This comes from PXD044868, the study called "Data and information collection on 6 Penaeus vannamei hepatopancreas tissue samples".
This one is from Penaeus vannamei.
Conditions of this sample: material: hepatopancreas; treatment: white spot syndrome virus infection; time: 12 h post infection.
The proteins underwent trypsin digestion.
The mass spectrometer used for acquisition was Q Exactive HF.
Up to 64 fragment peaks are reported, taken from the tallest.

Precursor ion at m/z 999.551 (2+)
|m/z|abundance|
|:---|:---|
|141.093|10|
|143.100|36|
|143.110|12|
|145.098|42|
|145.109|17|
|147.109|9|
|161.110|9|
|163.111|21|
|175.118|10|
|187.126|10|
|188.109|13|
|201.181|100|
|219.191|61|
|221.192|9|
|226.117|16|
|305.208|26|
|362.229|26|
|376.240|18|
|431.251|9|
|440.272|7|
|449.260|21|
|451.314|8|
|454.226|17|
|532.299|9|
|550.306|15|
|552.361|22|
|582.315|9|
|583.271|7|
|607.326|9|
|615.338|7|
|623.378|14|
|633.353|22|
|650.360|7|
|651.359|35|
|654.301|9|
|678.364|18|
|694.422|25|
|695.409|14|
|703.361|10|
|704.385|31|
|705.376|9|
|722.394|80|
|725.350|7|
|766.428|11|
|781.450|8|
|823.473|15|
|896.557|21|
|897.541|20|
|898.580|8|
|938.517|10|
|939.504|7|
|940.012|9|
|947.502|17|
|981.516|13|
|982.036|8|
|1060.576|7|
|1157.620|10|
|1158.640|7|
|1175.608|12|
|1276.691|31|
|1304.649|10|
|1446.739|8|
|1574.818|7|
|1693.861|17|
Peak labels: 305.208 whole tag | 362.229 b1 | 431.251 b2-H2O | 449.260 b2 | 454.226 internal PQLD | 532.299 b3-H2O | 550.306 b3 | 552.361 y2 | 633.353 b4-H2O | 651.359 b4 | 654.301 internal PQLDEA | 694.422 y4 | 704.385 b5-H2O | 722.394 b5 | 823.473 y5 | 940.012 b13²⁺ | 947.502 b7 | 1060.576 b8 | 1175.608 b9 | 1276.691 y9 | 1304.649 b10 | 1446.739 b12
Assignment: (+304.21)-GSTTAPQLDEAAK(+304.21)T
Confidence in the match: 99%
Not ruled out: n/a
Elemental formula: C71[13C]14H144N22[15N]2O30
Explained intensity: 41%
Backbone bonds with an ion: 11 of 13
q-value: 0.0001
Neutral mass: 1997.087 Da